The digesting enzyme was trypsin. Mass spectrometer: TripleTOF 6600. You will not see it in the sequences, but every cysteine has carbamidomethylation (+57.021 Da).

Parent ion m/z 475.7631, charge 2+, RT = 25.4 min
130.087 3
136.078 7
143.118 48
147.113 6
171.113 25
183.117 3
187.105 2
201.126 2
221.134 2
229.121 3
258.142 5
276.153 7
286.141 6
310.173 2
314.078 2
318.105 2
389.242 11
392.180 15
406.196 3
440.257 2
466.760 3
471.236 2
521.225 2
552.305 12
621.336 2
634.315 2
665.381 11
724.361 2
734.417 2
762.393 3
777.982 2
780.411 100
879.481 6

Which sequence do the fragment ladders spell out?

Converting the precursor at m/z 475.7631 (2+) to neutral mass gives 949.512 Da.

y series, read from the C-terminus, beginning at water plus a proton (19.018):
y1 147.113: +128.095 = K
y2 276.153: +129.040 = E
y3 389.242: +113.089 = L/I
y4 552.305: +163.063 = Y
y5 665.381: +113.076 = L/I
y6 780.411: +115.030 = D
y7 879.481: +99.070 = V
From the last y ion up to MH+: 71.04 = A

b ladder, starting at 1.007 for a proton, read from the N-terminus:
b2 171.113: +170.106 = a gap consistent with A + V, or G + L/I
b3 286.141: +115.028 = D

With a calculated mass of 949.512 Da, AVDLYLEK is the matched peptide. The steps do not tell L from I, so the letters chosen there are not shown by the ladders.

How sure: firm, 99%
Annotation:
780.411 y6
143.118 a2
171.113 b2
392.180 DLY internal
552.305 y4
389.242 y3
665.381 y5
136.078 Y immonium
276.153 y2
286.141 b3
147.113 y1
879.481 y7
258.142 a3
130.087 y1-NH3
762.393 y6-H2O
406.196 YLE internal
466.760 precursor-H2O^2+